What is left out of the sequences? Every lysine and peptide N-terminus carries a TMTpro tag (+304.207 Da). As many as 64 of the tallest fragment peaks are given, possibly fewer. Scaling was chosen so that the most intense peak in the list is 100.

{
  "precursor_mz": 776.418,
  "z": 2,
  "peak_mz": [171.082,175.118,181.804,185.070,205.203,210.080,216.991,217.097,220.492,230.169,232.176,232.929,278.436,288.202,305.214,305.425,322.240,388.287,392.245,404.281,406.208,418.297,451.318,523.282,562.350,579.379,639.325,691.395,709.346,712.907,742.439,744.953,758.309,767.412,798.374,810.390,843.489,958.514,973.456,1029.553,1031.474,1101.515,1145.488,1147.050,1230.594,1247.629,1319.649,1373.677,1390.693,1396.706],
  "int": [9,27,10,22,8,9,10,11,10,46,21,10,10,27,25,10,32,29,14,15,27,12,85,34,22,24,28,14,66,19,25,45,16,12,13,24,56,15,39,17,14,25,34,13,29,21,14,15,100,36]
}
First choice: DEAW[Trp->Kynurenin]YQK (confidence 0.85)
Formula: C58[13C]14H108N12[15N]4O21; Calculated mass: 1550.8226 Da; Explained intensity: 24%; Cleavages seen: 3 of 6; Source protein: TBC1 domain family member 31 (Tbc1d31, Q6NXY1); Species: Mus musculus; Order not shown by the fragments: D1-W4
Matched peaks:
305.214 cleaved tag
392.245 a1
451.318 y1
562.350 y2-17
579.379 y2
742.439 y3
767.412 p-18^2
810.390 b4
973.456 b5
1101.515 b6

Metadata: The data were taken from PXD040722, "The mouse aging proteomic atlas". Sample organism: Mus musculus. Digestion: trypsin. The instrument was Orbitrap Fusion Lumos.